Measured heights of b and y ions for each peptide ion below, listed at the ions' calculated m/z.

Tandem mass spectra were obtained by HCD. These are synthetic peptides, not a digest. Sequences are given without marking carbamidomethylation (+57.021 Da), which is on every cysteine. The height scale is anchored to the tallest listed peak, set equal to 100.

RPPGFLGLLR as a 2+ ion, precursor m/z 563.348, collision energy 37
175.119,100% "y1"
969.588,97% "y9"
872.535,57% "y8"
485.298,52% "y9++"
725.409,43% "b7"
838.493,42% "b8"
951.577,31% "b9"
775.482,24% "y7"
436.771,23% "y8++"
458.309,10% "y4"
363.208,9% "b7++"
571.393,8% "y5"
668.388,6% "b6"
718.461,6% "y6"
288.203,5% "y2"
419.750,5% "b8++"
254.161,4% "b2"
334.698,2% "b6++"
401.287,2% "y3"
408.235,2% "b4"
476.292,2% "b9++"

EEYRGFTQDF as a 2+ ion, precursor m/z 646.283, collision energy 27
1011.453,100% "b8"
166.086,94% "y1"
281.113,85% "y2"
1126.480,74% "b9"
883.394,57% "b7"
782.347,45% "b6"
1033.474,29% "y8"
259.092,18% "b2"
578.257,15% "b4"
409.172,11% "y3"
870.410,9% "y7"
510.219,8% "y4"
563.744,8% "b9++"
635.278,5% "b5"
506.230,4% "b8++"
442.201,3% "b7++"
1162.516,3% "y9"

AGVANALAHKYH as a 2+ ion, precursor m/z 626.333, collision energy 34
156.077,100% "y1"
228.134,69% "b3"
319.140,40% "y2"
655.331,38% "y5"
447.235,33% "y3"
584.294,33% "y4"
512.770,29% "y9++"
768.415,24% "y6"
953.495,21% "y8"
1024.532,20% "y9"
299.171,19% "b4"
839.452,19% "y7"
477.251,13% "y8++"
484.251,10% "b6"
933.526,10% "b10"
590.815,8% "y11++"
413.214,7% "b5"
562.304,7% "y10++"
1096.590,7% "b11"
420.230,6% "y7++"
805.432,6% "b9"
129.066,4% "b2"
384.711,4% "y6++"
597.336,3% "b7"
668.373,2% "b8"

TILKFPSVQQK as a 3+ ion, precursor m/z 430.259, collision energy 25
537.819,100% "y9++"
686.383,65% "y6"
833.452,55% "y7"
215.139,28% "b2"
481.277,23% "y8++"
343.695,11% "y6++"
594.361,11% "y10++"
589.330,10% "y5"
502.298,9% "y4"
417.229,8% "y7++"
403.230,6% "y3"
603.386,5% "b5"
147.113,3% "y1"
275.171,3% "y2"
328.223,2% "b3"
787.471,2% "b7"
961.547,2% "y8"
251.653,1% "y4++"
456.318,1% "b4"

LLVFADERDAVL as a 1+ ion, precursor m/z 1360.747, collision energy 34
702.378,100% "y6"
1247.663,46% "y11"
1059.547,23% "b9"
573.336,22% "y5"
227.175,18% "b2"
326.244,14% "b3"
944.520,10% "b8"
1229.652,10% "b11"
1130.584,7% "b10"
817.405,5% "y7"
544.349,3% "b5"
659.376,3% "b6"
888.442,3% "y8"
1035.510,3% "y9"
473.312,2% "b4"
1134.579,2% "y10"

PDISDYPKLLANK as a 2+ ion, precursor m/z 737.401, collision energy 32
213.087,100% "b2"
783.509,42% "y7"
1148.631,33% "y10"
326.171,22% "b3"
528.230,20% "b5"
946.572,19% "y8"
261.156,18% "y2"
332.193,15% "y3"
631.361,14% "y11++"
1061.599,12% "y9"
445.277,11% "y4"
147.113,9% "y1"
558.361,9% "y5"
691.293,9% "b6"
1261.715,9% "y11"
574.819,8% "y10++"
688.875,8% "y12++"
1376.742,8% "y12"
413.203,7% "b4"
686.456,6% "y6"
1029.525,5% "b9"
1142.609,5% "b10"
1213.646,5% "b11"
916.441,2% "b8"
1327.689,2% "b12"
473.790,1% "y8++"
788.346,1% "b7"

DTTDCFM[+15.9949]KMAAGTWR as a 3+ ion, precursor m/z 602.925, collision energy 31
590.305,100% "y5"
795.847,91% "y13++"
519.267,89% "y4"
661.342,83% "y6"
217.082,47% "b2"
745.323,45% "y12++"
687.809,39% "y11++"
792.382,34% "y7"
175.119,28% "y1"
607.794,18% "y10++"
920.477,18% "y8"
462.246,12% "y3"
534.260,10% "y9++"
361.198,9% "y2"
508.197,7% "b8++"
460.742,6% "y8++"
433.157,5% "b4"
887.291,5% "b7"
1067.512,5% "y9"
260.137,4% "y4++"
573.717,4% "b9++"
593.187,3% "b5"
1214.581,3% "y10"

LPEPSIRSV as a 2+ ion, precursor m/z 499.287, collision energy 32
658.388,100% "y6"
442.745,21% "y8++"
787.431,21% "y7"
329.698,17% "y6++"
884.484,12% "y8"
211.144,10% "b2"
340.187,6% "b3"
561.336,6% "y5"
361.219,3% "y3"
474.303,2% "y4"

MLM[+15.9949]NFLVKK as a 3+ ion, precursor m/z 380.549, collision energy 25
504.799,100% "y8++"
448.257,66% "y7++"
374.276,38% "y3"
487.360,26% "y4"
275.208,23% "y2"
147.113,21% "y1"
748.472,19% "y6"
653.279,13% "b5"
506.210,12% "b4"
634.429,11% "y5"
245.132,9% "b2"
374.739,5% "y6++"
317.718,4% "y5++"
392.167,4% "b3"
895.507,4% "y7"
187.642,2% "y3++"
244.184,2% "y4++"

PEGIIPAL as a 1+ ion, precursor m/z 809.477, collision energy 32
397.208,100% "b4"
284.124,34% "b3"
510.292,34% "b5"
300.192,25% "y3"
227.103,14% "b2"
413.276,10% "y4"
678.382,3% "b7"

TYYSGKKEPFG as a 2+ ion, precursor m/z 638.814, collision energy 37
265.118,100% "b2"
320.160,76% "y3"
223.108,75% "y2"
849.446,42% "y8"
762.414,27% "y7"
506.759,26% "y9++"
577.298,24% "y5"
425.227,21% "y8++"
1012.510,21% "y9"
957.468,11% "b8"
449.203,10% "y4"
705.393,9% "y6"
381.711,7% "y7++"
588.290,7% "y10++"
428.182,6% "b3"

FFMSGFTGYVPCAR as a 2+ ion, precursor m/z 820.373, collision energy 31
503.239,100% "y4"
923.440,74% "y8"
295.144,59% "b2"
822.393,59% "y7"
1214.562,58% "y11"
1127.530,41% "y10"
1345.603,26% "y12"
1070.509,25% "y9"
602.308,24% "y5"
765.371,16% "y6"
175.119,6% "y1"
426.185,5% "b3"
570.238,5% "b5"
406.187,3% "y3"
513.217,3% "b4"
717.307,3% "b6"
246.156,1% "y2"
818.354,1% "b7"
1038.439,1% "b9"
1137.507,1% "b10"

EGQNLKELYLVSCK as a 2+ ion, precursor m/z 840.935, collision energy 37
394.175,100% "y3"
307.143,71% "y2"
147.113,34% "y1"
493.244,34% "y4"
606.328,24% "y5"
1139.613,19% "y9"
769.391,17% "y6"
1011.518,16% "y8"
315.130,15% "b3"
912.479,14% "b8"
429.173,13% "b4"
542.257,13% "b5"
882.475,13% "y7"
799.394,12% "b7"
1075.542,12% "b9"
670.352,5% "b6"
1188.626,5% "b10"
1252.697,4% "y10"
570.310,3% "y9++"
187.071,2% "b2"
776.414,2% "y13++"
1366.740,2% "y11"
683.874,1% "y11++"
1287.694,1% "b11"